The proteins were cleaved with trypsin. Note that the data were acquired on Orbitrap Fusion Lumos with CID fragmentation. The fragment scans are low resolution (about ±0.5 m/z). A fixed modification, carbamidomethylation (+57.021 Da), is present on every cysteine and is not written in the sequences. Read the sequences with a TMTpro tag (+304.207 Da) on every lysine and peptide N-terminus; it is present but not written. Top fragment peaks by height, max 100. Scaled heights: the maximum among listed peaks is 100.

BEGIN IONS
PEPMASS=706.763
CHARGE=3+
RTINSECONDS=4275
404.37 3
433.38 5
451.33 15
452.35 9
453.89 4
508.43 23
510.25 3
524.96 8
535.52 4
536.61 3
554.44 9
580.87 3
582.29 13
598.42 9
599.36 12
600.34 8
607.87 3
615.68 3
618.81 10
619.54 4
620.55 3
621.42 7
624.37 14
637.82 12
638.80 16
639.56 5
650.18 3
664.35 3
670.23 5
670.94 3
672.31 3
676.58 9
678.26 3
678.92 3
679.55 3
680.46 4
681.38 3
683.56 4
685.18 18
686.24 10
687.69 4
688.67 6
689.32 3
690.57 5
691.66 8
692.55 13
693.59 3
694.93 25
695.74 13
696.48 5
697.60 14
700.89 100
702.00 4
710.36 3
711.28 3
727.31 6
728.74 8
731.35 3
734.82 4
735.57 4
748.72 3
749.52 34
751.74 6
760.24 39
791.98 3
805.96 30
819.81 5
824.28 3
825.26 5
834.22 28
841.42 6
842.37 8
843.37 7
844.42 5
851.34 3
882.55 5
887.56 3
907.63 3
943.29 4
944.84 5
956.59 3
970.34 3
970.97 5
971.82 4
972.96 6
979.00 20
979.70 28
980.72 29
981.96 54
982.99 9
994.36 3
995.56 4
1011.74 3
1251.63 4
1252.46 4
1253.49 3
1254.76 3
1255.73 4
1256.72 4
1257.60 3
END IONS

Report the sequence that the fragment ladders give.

The 3+ precursor ion, m/z 706.763, has neutral mass 2117.267 Da.

y ions read from the C-terminal end; the starting point is water plus a proton (19.018):
y1 451.33: +432.31 = K(+304.21)
y2 508.43: +57.10 = G
y3 621.42: +112.99 = L/I
y4 735.57: +114.15 = N
y5 882.55: +146.98 = F
y6 1011.74: +129.19 = E
From the last y ion up to MH+: 1106.53 = an unread stretch

The steps fix <gap 1106.53>EFNLGK, where a mass stands for residues that they leave open. L stands for leucine or isoleucine, which have the same mass.

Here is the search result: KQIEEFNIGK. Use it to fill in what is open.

(+304.21)-K(+304.21)QIE weighs 1106.694, for the gap of 1106.53.
Whole peptide: calculated 2117.267 Da, measured 2117.267.

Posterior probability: 99%
Assignments:
451.33	y1
508.43	y2
554.44	b4^2
621.42	y3
691.66	y9^2
692.55	b6^2
700.89	precursor-H2O^3
735.57	y4
749.52	b7^2
805.96	b8^2
882.55	y5
1011.74	y6